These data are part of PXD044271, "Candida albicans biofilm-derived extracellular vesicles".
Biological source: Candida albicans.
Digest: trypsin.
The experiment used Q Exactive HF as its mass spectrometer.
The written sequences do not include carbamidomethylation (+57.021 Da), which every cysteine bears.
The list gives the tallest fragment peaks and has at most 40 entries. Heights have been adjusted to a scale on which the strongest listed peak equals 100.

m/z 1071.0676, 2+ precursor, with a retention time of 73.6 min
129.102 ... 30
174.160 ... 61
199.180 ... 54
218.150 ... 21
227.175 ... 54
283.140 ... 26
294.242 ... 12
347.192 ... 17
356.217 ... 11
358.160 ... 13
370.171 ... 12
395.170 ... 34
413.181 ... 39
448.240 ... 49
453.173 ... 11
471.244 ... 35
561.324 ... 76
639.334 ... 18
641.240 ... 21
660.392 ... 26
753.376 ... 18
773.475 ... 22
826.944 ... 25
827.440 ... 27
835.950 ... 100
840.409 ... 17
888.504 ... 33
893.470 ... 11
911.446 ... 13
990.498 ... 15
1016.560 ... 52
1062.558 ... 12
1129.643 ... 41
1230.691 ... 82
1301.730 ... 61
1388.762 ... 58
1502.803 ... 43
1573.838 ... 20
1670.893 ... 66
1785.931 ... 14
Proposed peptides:
1) LLEDPANSATLQDLVLTEAK [0.99]
PTMs: none
Calculated monoisotopic mass: 2140.1263 Da
Intensity explained: 86%
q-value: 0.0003
Protein match: Het1p (HET1, A0A1D8PPA5)
Protein's organism: Candida albicans
Peak assignments: 218.150 is y2, 347.192 is y3, 448.240 is y4, 561.324 is y5, 660.392 is y6, 773.475 is y7, 888.504 is y8, 1016.560 is y9, 1129.643 is y10, 1230.691 is y11, 1301.730 is y12, 1388.762 is y13, 1502.803 is y14, 1573.838 is y15, 1670.893 is y16, 835.950 is y16²⁺, 1785.931 is y17, 893.470 is y17²⁺, 227.175 is b2, 356.217 is b3, 471.244 is b4, 639.334 is b6, 753.376 is b7, 840.409 is b8, 911.446 is b9, 129.102 is y1-H2O, 826.944 is y16-H2O²⁺, 827.440 is y16-NH3²⁺, 199.180 is a2, 1062.558 is prec-NH3²⁺, 283.140 is PAN internal, 358.160 is LED internal, 370.171 is PANS internal